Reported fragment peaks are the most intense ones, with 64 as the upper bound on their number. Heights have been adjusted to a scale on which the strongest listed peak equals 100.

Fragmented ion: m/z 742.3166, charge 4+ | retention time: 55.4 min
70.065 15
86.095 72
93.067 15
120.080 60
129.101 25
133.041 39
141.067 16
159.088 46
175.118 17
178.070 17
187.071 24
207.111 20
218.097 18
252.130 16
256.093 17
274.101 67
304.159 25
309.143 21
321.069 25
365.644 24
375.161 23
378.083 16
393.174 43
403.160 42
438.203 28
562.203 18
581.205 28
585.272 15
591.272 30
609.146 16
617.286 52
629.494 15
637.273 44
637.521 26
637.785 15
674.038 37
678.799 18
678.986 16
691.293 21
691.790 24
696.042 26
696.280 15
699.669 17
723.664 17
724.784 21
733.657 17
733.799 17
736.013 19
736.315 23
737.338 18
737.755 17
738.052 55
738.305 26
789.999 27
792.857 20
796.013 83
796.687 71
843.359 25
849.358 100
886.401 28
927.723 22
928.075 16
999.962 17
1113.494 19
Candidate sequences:
* ADSFC(+57.02)C(+57.02)GGGGGGLWLDHEEESKPSEER (prob. 0.90)
Mods: carbamidomethylation on C5 and carbamidomethylation on C6
Molecular formula: C122H180N36O47S2
Bond coverage: 12 of 26
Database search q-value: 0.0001
Interpreted peaks: y1 at 175.118, y2 at 304.159, y5 at 617.286, y5^2 at 309.143, y11^2 at 678.799, y12^2 at 736.315, y13^2 at 792.857, y20^3 at 723.664, y21^2 at 1113.494, y22^3 at 796.013, y23^3 at 849.358, y24^4 at 674.038, b2 at 187.071, b3 at 274.101, b5 at 581.205, b3-18 at 256.093, b4-18 at 403.160, prec-17^4 at 738.052, internal C(+57.02)C(+57.02) at 321.069, imm(P) at 70.065, imm(L/I) at 86.095, imm(F) at 120.080, imm(C(cam)) at 133.041, imm(W) at 159.088, prec-17^4+i at 738.305

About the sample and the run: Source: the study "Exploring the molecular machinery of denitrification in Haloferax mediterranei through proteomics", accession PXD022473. The sample was obtained from Haloferax mediterranei ATCC 33500. Experimental condition: strain: R-4 (ATCC 33500); material: membrane fraction (detergent micelles); genotype: wild type; treatment: anaerobic with 50 mM nitrate (denitrifying); time: 6 days anaerobic incubation; medium: 20% salt water with 0.5% yeast extract; extract: Triton X-100 solubilised membrane proteins; method: reversed-phase peptide LC, positive ESI QTOF, Auto MS/MS. The protease here was trypsin. Method used for fragmentation: CID.